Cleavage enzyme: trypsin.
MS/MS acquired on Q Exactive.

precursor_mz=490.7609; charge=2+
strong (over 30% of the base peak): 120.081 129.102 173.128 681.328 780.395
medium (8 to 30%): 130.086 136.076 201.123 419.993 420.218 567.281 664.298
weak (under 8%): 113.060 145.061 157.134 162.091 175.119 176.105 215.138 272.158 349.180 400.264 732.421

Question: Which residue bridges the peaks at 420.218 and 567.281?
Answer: Taking the difference yields 147.063, in agreement with phenylalanine (F), residue mass 147.068.

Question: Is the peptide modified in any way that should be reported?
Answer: No modifications to list.

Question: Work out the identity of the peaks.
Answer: y1 175.119; y3 349.180; y4 420.218; y5 567.281; y6 681.328; y7 780.395; b2 201.123; y6-NH3 664.298; a2 173.128; F immonium 120.081

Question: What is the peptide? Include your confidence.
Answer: TVVNFASSR - 0.99

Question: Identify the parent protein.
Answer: ATP citrate synthase (AA0117_g248, A0A177DSC4, Alternaria alternata), residues 118 to 126 (shared; other genes: 3).

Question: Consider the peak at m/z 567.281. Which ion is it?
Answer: The peak at m/z 567.281 comes from y5, that is, the last 5 residues (FASSR), charge 1+.